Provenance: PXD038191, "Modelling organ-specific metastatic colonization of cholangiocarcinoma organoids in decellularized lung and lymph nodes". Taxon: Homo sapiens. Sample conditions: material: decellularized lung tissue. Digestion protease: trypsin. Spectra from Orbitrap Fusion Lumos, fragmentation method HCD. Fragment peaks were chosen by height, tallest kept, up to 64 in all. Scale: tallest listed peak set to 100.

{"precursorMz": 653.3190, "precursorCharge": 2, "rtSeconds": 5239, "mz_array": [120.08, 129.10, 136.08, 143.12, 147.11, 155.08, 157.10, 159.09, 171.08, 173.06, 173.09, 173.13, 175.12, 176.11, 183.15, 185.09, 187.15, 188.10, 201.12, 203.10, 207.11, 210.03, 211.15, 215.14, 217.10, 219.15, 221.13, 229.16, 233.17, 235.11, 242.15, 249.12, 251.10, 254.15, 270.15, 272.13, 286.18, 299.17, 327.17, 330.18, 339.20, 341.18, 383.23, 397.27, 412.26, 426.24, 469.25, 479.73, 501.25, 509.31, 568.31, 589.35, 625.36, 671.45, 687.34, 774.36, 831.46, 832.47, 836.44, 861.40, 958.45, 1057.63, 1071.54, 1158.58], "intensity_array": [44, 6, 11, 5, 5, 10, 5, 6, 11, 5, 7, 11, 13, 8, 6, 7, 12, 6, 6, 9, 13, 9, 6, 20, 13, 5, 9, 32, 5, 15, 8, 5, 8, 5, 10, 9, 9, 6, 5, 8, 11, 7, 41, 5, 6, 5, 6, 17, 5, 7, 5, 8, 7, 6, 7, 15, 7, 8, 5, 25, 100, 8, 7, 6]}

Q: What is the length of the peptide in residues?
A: 10 residues.

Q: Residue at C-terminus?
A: That is arginine (R).

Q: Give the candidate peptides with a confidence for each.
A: FSLPSSWYYR (secure, 99%)

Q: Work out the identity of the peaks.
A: y1 (175.12), y3 (501.25), y4 (687.34), y5 (774.36), y6 (861.40), y7 (958.45), y7^2 (479.73), y8 (1071.54), y9 (1158.58), b2 (235.11), b2-H2O (217.10), b3-H2O (330.18), a2 (207.11), internal PS-CO (157.10), internal SL-CO (173.13), internal LP-CO (183.15), internal PS (185.09), internal SL (201.12), internal LP (211.15), internal PSS (272.13), F immonium (120.08), Y immonium (136.08), W immonium (159.09)

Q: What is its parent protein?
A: Isoform 1 of Complement decay-accelerating factor (CD55, P08174-2), residues 391 to 400.

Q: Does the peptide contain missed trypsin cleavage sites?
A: There are none.